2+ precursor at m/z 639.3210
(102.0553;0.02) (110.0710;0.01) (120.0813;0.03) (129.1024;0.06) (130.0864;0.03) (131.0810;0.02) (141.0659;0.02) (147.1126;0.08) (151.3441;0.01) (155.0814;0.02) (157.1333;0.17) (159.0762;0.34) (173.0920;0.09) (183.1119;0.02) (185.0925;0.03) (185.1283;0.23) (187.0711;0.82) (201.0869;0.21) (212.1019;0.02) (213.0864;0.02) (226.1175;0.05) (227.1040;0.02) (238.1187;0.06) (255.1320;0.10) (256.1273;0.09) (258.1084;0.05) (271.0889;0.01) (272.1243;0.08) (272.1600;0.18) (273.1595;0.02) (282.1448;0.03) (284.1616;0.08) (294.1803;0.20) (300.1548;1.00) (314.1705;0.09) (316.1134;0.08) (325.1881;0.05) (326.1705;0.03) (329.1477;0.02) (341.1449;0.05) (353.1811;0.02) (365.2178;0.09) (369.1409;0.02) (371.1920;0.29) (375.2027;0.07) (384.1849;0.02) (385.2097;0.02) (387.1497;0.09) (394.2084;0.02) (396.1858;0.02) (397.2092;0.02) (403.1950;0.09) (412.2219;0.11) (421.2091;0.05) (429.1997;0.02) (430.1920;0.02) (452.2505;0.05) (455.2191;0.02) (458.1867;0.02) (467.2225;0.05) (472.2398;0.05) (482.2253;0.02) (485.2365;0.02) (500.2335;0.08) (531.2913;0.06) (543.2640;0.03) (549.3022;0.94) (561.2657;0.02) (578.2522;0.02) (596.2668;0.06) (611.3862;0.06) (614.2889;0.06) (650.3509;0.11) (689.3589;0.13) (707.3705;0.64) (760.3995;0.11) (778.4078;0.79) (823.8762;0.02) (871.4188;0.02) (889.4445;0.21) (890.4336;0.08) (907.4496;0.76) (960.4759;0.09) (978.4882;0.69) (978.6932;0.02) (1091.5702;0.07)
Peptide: DALAEAGTPSAFK
Match confidence: very high
Modified residues: none
Formula: C56H88N14O20
Neutral mass: 1276.627 Da
Order not fixed by the main ion series: D1-A2
Identified fragments: [(102.0553, "E immonium"), (120.0813, "F immonium"), (129.1024, "y1-H2O+"), (130.0864, "y1-NH3+"), (147.1126, "y1+"), (157.1333, "int. AL-CO"), (159.0762, "a2+"), (173.0920, "int. AE-CO"), (185.0925, "int. PS"), (185.1283, "int. AL"), (187.0711, "b2+"), (201.0869, "int. AE"), (238.1187, "int. GTP-H2O"), (256.1273, "int. GTP"), (258.1084, "int. EAG"), (272.1243, "int. AEA"), (272.1600, "a3+"), (282.1448, "b3-H2O+"), (294.1803, "y2+"), (300.1548, "b3+"), (314.1705, "int. LAE"), (329.1477, "int. AEAG"), (353.1811, "b4-H2O+"), (365.2178, "y3+"), (371.1920, "b4+"), (385.2097, "int. ALAE"), (403.1950, "int. PSAF"), (452.2505, "y4+"), (472.2398, "a5+"), (482.2253, "b5-H2O+"), (500.2335, "b5+"), (531.2913, "y5-H2O+"), (549.3022, "y5+"), (650.3509, "y6+"), (689.3589, "y7-H2O+"), (707.3705, "y7+"), (760.3995, "y8-H2O+"), (778.4078, "y8+"), (889.4445, "y9-H2O+"), (907.4496, "y9+"), (960.4759, "y10-H2O+"), (978.4882, "y10+"), (1091.5702, "y11+")]

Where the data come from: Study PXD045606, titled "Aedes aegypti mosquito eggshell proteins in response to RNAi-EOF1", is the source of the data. Organism(s): Aedes aegypti aegypti. Protease: trypsin. Data acquired on Q Exactive Plus.